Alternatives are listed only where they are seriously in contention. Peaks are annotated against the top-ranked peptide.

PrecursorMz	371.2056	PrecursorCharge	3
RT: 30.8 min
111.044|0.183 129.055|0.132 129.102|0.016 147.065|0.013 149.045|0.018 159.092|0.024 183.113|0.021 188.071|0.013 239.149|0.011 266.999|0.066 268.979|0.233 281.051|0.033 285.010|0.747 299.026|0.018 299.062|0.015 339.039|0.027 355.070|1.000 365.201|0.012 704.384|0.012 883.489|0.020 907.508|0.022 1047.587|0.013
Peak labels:
159.092 → Imm-W
907.508 → b8
883.489 → y7
365.201 → prec-H2O+++
704.384 → b6-H2O
Best hit: EVSRIHKGW
Certainty: 90%
Modifications: none | Elemental formula: C50H78N16O13 | Calculated monoisotopic mass: 1110.5934 Da | Precursor error: +1.4 ppm | Matched intensity: 3% | Bonds covered: 2 of 8 | Protein match: Probable G-protein coupled receptor 132 (GPR132, Q9UNW8) | Residues: 318-326 | Observed mass: 1110.595 Da | Stretches of unproven order: E1-V2, S3-G8

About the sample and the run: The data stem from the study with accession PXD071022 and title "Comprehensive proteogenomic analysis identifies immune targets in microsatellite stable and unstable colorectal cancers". This one is from Homo sapiens. Experimental condition: material: primary tumor tissue (large intestine); clinical group: colorectal adenocarcinoma; extract: HLA class I peptides (W6/32 immunoprecipitation). Digestion: none; peptides measured without protease treatment. The instrument in this experiment was Orbitrap Ascend.